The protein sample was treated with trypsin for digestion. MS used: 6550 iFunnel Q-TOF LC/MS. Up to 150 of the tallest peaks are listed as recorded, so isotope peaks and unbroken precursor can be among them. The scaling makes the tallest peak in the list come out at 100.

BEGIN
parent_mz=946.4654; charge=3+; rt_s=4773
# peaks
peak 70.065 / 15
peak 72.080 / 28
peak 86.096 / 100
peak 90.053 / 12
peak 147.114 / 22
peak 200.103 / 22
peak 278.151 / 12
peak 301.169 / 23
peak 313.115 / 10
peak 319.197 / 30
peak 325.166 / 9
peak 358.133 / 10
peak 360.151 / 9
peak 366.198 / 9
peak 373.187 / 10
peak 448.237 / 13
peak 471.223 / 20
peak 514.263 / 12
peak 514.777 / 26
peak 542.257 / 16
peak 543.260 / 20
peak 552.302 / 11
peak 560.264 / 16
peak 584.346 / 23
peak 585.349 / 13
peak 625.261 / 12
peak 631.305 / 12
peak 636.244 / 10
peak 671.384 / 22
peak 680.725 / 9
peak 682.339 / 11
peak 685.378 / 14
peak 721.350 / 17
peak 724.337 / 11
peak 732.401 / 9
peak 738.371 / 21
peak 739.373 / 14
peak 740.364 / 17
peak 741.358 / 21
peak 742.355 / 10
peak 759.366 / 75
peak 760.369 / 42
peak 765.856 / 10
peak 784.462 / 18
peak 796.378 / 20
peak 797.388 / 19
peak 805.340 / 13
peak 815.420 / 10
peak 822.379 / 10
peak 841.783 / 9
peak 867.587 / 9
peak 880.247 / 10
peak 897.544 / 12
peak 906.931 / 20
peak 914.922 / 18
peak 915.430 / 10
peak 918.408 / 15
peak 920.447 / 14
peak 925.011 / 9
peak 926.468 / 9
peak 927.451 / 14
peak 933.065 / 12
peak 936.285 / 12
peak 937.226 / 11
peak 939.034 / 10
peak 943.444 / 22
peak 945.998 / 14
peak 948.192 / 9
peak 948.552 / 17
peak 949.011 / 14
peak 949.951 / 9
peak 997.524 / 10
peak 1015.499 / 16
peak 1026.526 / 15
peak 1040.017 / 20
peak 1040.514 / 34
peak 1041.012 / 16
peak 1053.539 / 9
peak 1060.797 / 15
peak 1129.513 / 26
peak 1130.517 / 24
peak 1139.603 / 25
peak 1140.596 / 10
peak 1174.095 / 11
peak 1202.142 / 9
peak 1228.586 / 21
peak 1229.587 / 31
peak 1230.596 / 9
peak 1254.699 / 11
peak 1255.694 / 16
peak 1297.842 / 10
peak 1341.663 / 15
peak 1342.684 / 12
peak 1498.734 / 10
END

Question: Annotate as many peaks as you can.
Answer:
147.11  y1 +K
319.20  y3 +AT
448.24  y4 +E
682.34  y6 +FS
796.38  y7 +N
943.44  y8 +F
1129.51  y10 +DA
1228.59  y11 +V
1341.66  y12 +I
1040.02  y20²⁺
200.10  b2 +QA
759.37  b7
927.45  b9 +PA
1026.53  b10 +V
1139.60  b11 +L
741.36  b7-H2O
358.13  int(GNGE)
360.15  int(PDF)
70.07  imm P
72.08  imm V
86.10  imm L/I
742.36  b7-H2O 13C
760.37  b7 13C
797.39  y7 13C
1040.51  y20²⁺ 13C
1041.01  y20²⁺ 13C2
1130.52  y10 13C
1140.60  b11 13C
1229.59  y11 13C
1230.60  y11 13C2

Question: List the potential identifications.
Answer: QAPDFTVPAVLGNGEIVDAFNFSEATK
Confidence in the match: 95%

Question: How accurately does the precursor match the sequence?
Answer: -6.2 ppm, based on a calculated m/z of 946.4713.

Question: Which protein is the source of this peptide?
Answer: Thioredoxin peroxidase (tsaA, G4T0M0), residues 8 to 34.

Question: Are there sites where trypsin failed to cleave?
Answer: No missed sites.